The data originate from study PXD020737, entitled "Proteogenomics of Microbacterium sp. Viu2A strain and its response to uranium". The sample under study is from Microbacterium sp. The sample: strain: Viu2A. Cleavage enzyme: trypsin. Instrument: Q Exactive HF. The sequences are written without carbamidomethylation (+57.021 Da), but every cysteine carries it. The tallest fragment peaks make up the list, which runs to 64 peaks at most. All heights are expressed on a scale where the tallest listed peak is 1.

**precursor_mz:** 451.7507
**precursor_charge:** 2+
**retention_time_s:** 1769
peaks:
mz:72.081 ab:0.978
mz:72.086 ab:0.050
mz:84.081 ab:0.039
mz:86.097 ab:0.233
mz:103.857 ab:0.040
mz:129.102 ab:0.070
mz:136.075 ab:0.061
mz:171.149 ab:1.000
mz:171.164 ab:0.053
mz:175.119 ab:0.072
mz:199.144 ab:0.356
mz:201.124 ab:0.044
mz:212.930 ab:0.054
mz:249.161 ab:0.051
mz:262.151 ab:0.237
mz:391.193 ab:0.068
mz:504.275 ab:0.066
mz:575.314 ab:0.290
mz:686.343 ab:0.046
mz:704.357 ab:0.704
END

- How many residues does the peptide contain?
  Residue count: 8.

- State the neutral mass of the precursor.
  901.487 Da = 2 × (m/z − 1.00728).

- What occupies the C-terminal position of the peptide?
  R, arginine.

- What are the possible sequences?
  VVEALESR
How sure: 0.99

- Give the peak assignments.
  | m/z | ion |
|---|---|
| 175.119 | y1+ |
| 262.151 | y2+ |
| 391.193 | y3+ |
| 504.275 | y4+ |
| 575.314 | y5+ |
| 704.357 | y6+ |
| 199.144 | b2+ |
| 686.343 | y6-H2O+ |
| 171.149 | a2+ |
| 72.081 | Imm-V |
| 86.097 | Imm-L/I |

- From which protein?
  Rhodanese-like domain-containing protein (NMQ05_03655, A0ACD4B827, Microbacterium maritypicum), residues 67 to 74.